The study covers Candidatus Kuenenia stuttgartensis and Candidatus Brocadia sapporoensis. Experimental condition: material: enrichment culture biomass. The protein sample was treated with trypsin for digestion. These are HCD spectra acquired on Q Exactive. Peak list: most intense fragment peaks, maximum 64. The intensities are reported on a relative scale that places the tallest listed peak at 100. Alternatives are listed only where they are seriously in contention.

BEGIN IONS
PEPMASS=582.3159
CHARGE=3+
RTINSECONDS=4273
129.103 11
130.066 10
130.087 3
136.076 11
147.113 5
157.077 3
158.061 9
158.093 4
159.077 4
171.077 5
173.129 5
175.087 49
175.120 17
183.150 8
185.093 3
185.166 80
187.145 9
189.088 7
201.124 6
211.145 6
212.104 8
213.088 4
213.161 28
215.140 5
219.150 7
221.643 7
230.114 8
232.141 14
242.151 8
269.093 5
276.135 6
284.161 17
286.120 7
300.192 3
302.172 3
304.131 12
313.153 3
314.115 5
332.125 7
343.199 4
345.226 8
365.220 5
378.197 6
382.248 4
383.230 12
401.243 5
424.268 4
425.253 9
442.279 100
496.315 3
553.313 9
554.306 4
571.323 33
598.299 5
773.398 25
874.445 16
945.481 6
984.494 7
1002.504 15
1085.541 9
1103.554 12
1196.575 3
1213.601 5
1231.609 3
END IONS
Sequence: VISTIQTGATW[Oxidation]EPLGR (high)
Chemical formula: C77H125N21O25
Calculated mass: 1743.9155 Da
Error: +5.9 ppm
Explained intensity: 80%
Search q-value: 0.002
Measured neutral mass: 1743.926 Da
Residues the ladder does not order: V1-I2
Assignments: 158.093: y1-NH3 | 159.077: internal TG | 171.077: internal ST-H2O | 173.129: internal IS-CO | 175.120: y1 | 183.150: internal PL-CO | 185.166: a2 | 187.145: internal TI-CO | 189.088: internal ST | 201.124: internal IS | 211.145: internal PL | 212.104: internal QT-H2O | 213.161: b2 | 215.140: internal TI | 221.643: y4++ | 230.114: internal QT | 232.141: y2 | 242.151: internal IQ | 276.135: internal TW[Oxidation]-CO | 284.161: internal IST-H2O | 286.120: internal TW[Oxidation]-H2O | 300.192: b3 | 302.172: internal IST | 304.131: internal TW[Oxidation] | 314.115: internal W[Oxidation]E-H2O | 332.125: internal W[Oxidation]E | 343.199: internal TIQ | 345.226: y3 | 378.197: y6-H2O++ | 383.230: b4-H2O | 401.243: b4 | 424.268: y4-H2O | 425.253: y4-NH3 | 442.279: y4 | 496.315: b5-H2O | 553.313: y5-H2O | 571.323: y5 | 773.398: y6 | 874.445: y7 | 945.481: y8 | 984.494: y9-H2O | 1002.504: y9 | 1085.541: y10-H2O | 1103.554: y10 | 1213.601: y11-H2O | 1231.609: y11